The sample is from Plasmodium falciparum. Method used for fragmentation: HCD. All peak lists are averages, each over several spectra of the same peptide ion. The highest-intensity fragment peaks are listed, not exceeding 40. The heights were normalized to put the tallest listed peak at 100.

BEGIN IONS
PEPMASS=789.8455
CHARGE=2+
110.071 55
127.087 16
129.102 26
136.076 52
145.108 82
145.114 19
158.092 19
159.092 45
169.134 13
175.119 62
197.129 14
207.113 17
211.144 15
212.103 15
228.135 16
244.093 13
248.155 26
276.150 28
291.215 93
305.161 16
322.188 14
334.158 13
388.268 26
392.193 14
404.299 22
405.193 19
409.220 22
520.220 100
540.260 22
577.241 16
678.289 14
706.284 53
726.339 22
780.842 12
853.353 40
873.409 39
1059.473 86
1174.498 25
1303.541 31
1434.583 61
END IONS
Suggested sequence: [iTRAQ4plex]-MEDGEFWMSFR
Estimated probability: 99%
Calculated monoisotopic mass: 1577.6765 Da | Cleavages seen: 10 of 10
What each peak is: 145.108 -> cleaved tag | 158.092 -> y1-NH3 | 159.092 -> imm. W | 175.119 -> y1 | 248.155 -> a1 | 276.150 -> b1 | 305.161 -> y2-NH3 | 322.188 -> y2 | 334.158 -> internal FW | 392.193 -> y3-NH3 | 405.193 -> b2 | 409.220 -> y3 | 520.220 -> b3 | 540.260 -> y4 | 577.241 -> b4 | 678.289 -> a5 | 706.284 -> b5 | 726.339 -> y5 | 780.842 -> parent-H2O 2+ | 853.353 -> b6 | 873.409 -> y6 | 1059.473 -> y8 | 1174.498 -> y9 | 1303.541 -> y10